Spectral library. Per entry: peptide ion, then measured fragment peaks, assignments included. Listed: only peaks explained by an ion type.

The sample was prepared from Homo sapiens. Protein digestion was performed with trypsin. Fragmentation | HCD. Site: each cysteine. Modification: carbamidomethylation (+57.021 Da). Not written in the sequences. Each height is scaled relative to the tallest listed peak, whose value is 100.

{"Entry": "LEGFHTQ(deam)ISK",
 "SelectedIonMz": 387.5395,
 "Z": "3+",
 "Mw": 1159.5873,
 "mz": [102.056, 110.072, 120.082, 129.103, 130.087, 147.114, 159.078, 169.062, 173.130, 187.072, 201.124, 213.089, 215.140, 216.135, 231.099, 234.146, 239.115, 243.136, 285.136, 342.159, 347.231, 348.690, 357.695, 368.158, 422.221, 431.228, 443.206, 450.735, 458.267, 459.741, 471.200, 481.241, 515.256, 524.262, 559.310, 577.323, 696.371, 714.382, 796.366, 814.373],
 "intensity": [15, 60, 65, 100, 49, 55, 6, 9, 19, 9, 11, 5, 56, 18, 11, 46, 9, 15, 6, 10, 13, 29, 48, 6, 6, 7, 7, 10, 4, 25, 6, 7, 29, 6, 4, 32, 7, 18, 8, 4],
 "assignment": ["Imm-E", "Imm-H", "Imm-F", "y1-H2O", "y1-NH3", "y1", "internal EG-CO", "internal EG-H2O", "internal IS-CO", "internal EG", "internal IS", "internal TQ(deam)-H2O", "a2", "y2-H2O", "internal TQ(deam)", "y2", "internal HT", "b2", "internal FH", "internal GFH", "y3", "y6-H2O++", "y6++", "internal HTQ(deam)", "y7-H2O++", "y7++", "internal GFHT", "y8-H2O++", "y4-H2O", "y8++", "internal EGFH", "internal HTQ(deam)I", "y9-H2O++", "y9++", "y5-H2O", "y5", "y6-H2O", "y6", "b7-H2O", "b7"]}
Confidence: 0.99

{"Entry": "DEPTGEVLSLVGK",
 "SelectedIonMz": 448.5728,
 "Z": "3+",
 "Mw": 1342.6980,
 "mz": [102.055, 129.102, 130.086, 147.112, 186.123, 187.107, 204.134, 217.081, 245.076, 288.118, 296.197, 300.190, 303.202, 314.206, 385.170, 413.274, 416.285, 482.185, 484.237, 503.317, 611.225, 616.401, 629.238, 715.472, 728.301, 901.525, 1002.584],
 "intensity": [24, 43, 21, 32, 14, 4, 85, 71, 42, 6, 7, 4, 60, 6, 52, 5, 24, 6, 22, 100, 4, 58, 25, 5, 15, 6, 11],
 "assignment": ["Imm-E", "y1-H2O", "y1-NH3", "y1", "y2-H2O", "y2-NH3", "y2", "a2", "b2", "internal TGE", "internal LSL-H2O", "y6-NH3++", "y3", "internal LSL", "internal EPTG", "internal VLSL", "y4", "b5-H2O", "internal PTGEV", "y5", "b6-H2O", "y6", "b6", "y7", "b7", "y9", "y10"]}
Confidence: 0.99

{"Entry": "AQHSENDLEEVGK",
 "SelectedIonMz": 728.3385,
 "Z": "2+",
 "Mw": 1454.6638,
 "mz": [102.055, 110.071, 129.102, 130.086, 147.112, 183.075, 186.124, 187.108, 200.103, 204.134, 225.098, 303.202, 319.150, 337.161, 414.234, 424.191, 432.243, 512.722, 561.284, 577.236, 619.784, 628.789, 674.368, 684.310, 692.817, 719.333, 719.833, 764.285, 782.298, 789.393, 895.385, 903.432, 1014.463, 1024.428, 1032.483, 1102.494, 1119.507, 1153.471, 1239.547, 1252.524, 1256.568],
 "intensity": [6, 66, 26, 16, 24, 15, 13, 2, 16, 72, 16, 29, 16, 35, 4, 9, 16, 2, 9, 4, 25, 100, 12, 9, 3, 14, 16, 2, 11, 2, 8, 8, 2, 13, 13, 3, 32, 18, 2, 8, 23],
 "assignment": ["Imm-E", "Imm-H", "y1-H2O", "y1-NH3", "y1", "b2-NH3", "y2-H2O", "y2-NH3", "b2", "y2", "internal HS", "y3", "b3-H2O", "b3", "y4-H2O", "b4", "y4", "b9++", "y5", "b10++", "y11-H2O++", "y11++", "y6", "y12-NH3++", "y12++", "prec-H2O++", "prec-NH3++", "b7-H2O", "b7", "y7", "b8", "y8", "y9-H2O", "b9", "y9", "y10-NH3", "y10", "b10", "y11-NH3", "b11", "y11"]}
Confidence: 0.99

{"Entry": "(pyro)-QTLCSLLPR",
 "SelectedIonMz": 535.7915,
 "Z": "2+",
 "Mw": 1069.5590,
 "mz": [112.087, 133.044, 175.120, 183.115, 183.150, 185.093, 195.078, 197.131, 199.181, 201.124, 211.144, 215.141, 227.175, 255.147, 272.173, 274.124, 308.163, 326.173, 361.155, 373.205, 385.259, 458.207, 486.203, 498.343, 555.226, 585.376, 745.407, 858.490],
 "intensity": [3, 44, 33, 4, 3, 3, 3, 3, 15, 14, 3, 3, 3, 15, 100, 5, 21, 22, 4, 10, 48, 4, 4, 26, 4, 76, 39, 3],
 "assignment": ["Imm-R-NH3", "Imm-C(cam)", "y1", "internal SL-H2O", "internal LP-CO", "a2", "b2-H2O", "internal TL-H2O", "internal LL-CO", "internal SL", "internal LP", "internal TL", "internal LL", "y2-NH3", "y2", "internal LC", "b3-H2O", "b3", "internal LCS", "y6++", "y3", "a4", "b4", "y4", "b5-H2O", "y5", "y6", "y7"]}
Confidence: 0.99

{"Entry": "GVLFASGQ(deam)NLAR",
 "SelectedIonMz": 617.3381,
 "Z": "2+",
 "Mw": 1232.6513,
 "mz": [120.082, 129.103, 157.098, 157.134, 159.077, 175.120, 185.130, 191.119, 200.141, 219.114, 228.136, 233.166, 244.094, 246.158, 261.161, 270.183, 306.146, 332.199, 359.245, 473.287, 602.336, 659.351, 746.383, 799.413, 817.421, 946.473, 964.489, 1077.574],
 "intensity": [74, 57, 37, 4, 4, 23, 4, 12, 4, 11, 9, 36, 5, 10, 19, 49, 4, 4, 6, 13, 7, 33, 82, 6, 100, 4, 55, 7],
 "assignment": ["Imm-F", "a2", "b2", "internal LA-CO", "internal AS", "y1", "internal LA", "internal FA-CO", "internal NL-CO", "internal FA", "internal NL", "internal LF-CO", "internal Q(deam)N", "y2", "internal LF", "b3", "internal FAS", "internal LFA", "y3", "y4", "y5", "y6", "y7", "y8-H2O", "y8", "y9-H2O", "y9", "y10"]}
Confidence: 0.95